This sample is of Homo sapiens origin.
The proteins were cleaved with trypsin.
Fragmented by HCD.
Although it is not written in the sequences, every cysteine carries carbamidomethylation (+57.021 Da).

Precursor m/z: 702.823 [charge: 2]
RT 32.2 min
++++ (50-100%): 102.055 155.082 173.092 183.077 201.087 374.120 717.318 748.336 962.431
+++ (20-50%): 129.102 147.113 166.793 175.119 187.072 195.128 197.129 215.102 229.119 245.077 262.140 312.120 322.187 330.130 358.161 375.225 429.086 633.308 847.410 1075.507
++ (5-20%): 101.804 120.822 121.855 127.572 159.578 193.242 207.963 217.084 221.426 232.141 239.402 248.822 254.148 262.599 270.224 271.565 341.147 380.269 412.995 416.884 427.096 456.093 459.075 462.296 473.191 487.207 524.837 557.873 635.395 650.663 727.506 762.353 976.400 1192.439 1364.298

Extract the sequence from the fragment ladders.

Precursor (2+) at m/z 702.823: neutral mass 1403.631 Da.

From a start of water plus a proton (19.018), the y ions read from the C-terminal end:
y1 147.113: +128.095 = K
y2 262.140: +115.027 = D
y3 375.225: +113.085 = L/I
y5 633.308: +258.083 = tentatively E + E
y6 748.336: +115.028 = tentatively D
y7 847.410: +99.074 = V
y8 962.431: +115.021 = D
y9 1075.507: +113.076 = L/I
Intact peptide (MH+) less the final y ion: 329.13 = unidentified residues

The b ions, taken from the N-terminus, build up from a proton (1.007):
b2 201.087: +200.080 = a gap that may be A + E (this step gives no order)
b3 330.130: +129.043 = E

Combined: [200.080]ELDV[115.028][258.083]LDK. These steps give only the mass of each gap. L is written for L/I.

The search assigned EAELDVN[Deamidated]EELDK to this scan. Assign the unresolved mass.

200.080 Da is EA, whose residues add up to 200.080.
115.028 Da is N[Deamidated], whose residues add up to 115.027.
258.083 Da is EE, whose residues add up to 258.085.
Calculated mass 1403.630 Da; observed 1403.631 Da.

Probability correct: 99%
Explained peaks:
a2 173.092
y8 962.431
a1 102.055
y6 748.336
b2-H2O 183.077
b2 201.087
int. N[Deamidated]EE 374.120
y1 147.113
b3 330.130
y2 262.140
y7 847.410
y9 1075.507
y3 375.225
b3-H2O 312.120
y5 633.308
y1-H2O 129.102
int. N[Deamidated]E 245.077
int. DV 215.102
int. LD 229.119
int. ELD 358.161
int. VN[Deamidated]EE 473.191
int. N[Deamidated]EEL 487.207